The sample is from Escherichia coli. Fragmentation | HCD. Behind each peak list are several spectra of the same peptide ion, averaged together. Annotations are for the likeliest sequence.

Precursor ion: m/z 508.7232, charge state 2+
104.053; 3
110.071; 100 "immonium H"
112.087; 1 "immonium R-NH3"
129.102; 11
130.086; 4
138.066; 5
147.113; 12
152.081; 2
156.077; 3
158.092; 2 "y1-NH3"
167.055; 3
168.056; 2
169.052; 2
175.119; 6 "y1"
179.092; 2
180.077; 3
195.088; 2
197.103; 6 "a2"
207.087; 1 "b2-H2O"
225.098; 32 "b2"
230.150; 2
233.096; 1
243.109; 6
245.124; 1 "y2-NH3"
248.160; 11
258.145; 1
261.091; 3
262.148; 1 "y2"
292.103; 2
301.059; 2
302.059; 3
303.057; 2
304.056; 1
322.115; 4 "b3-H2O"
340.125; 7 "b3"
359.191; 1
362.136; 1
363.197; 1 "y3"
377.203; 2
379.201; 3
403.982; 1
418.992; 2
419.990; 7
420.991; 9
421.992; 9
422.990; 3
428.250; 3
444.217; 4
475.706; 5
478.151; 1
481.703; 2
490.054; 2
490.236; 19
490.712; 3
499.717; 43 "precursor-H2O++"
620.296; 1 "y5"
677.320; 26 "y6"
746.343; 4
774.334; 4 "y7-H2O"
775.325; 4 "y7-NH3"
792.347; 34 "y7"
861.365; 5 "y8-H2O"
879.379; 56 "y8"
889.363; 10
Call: HSN[Deamidated]GEQTSR [0.99]
Elemental formula: C38H61N15O18 | From protein: Probable dimethyl sulfoxide reductase chain YnfF (ynfF, P77783) | Species: Escherichia coli | Order not shown by the fragments: E5-Q6